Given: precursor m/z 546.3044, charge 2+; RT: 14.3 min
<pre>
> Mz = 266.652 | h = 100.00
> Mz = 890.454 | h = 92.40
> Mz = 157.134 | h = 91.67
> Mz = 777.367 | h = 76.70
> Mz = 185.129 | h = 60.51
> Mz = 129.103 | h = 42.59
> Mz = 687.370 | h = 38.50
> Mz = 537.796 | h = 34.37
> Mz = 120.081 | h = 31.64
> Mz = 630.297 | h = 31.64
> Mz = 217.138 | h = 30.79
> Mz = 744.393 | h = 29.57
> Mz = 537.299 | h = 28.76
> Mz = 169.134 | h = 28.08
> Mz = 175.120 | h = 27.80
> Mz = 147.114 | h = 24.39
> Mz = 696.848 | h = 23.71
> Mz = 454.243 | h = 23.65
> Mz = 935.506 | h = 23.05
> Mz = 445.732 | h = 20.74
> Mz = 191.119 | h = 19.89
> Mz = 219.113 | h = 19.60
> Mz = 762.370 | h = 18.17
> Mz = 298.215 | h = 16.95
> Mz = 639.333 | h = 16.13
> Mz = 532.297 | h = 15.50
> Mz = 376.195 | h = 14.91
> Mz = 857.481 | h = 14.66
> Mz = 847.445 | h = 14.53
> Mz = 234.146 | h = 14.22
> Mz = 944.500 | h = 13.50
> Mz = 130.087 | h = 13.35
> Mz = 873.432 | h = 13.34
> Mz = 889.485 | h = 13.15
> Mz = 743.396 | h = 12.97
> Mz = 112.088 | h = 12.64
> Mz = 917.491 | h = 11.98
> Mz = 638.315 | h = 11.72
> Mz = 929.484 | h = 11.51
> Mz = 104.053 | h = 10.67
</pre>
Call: AILFDRNSR
Probability: 0.99
Error: +5.4 ppm; Intensity explained: 60%; Backbone bonds with an ion: 5 of 8; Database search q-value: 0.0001; Protein's organism: Acididesulfobacillus acetoxydans; Measured neutral mass: 1090.594 Da; Order taken from the database: A1-I2, F4-D5, N7-S8
Marked peaks:
R-NH3 immonium: 112.088
F immonium: 120.081
a2: 157.134
y1: 175.120
b2: 185.129
y4++: 266.652
b3: 298.215
y3: 376.195
y7-NH3++: 445.732
y7++: 454.243
y4: 532.297
prec-H2O++: 537.299
prec-NH3++: 537.796
y5-NH3: 630.297
y6-NH3: 777.367
y7-NH3: 890.454
b8: 917.491

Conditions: The sample originates from Acididesulfobacillus acetoxydans. Cleavage enzyme: trypsin. Fragmentation was carried out by HCD, with Orbitrap Exploris 480 as the instrument.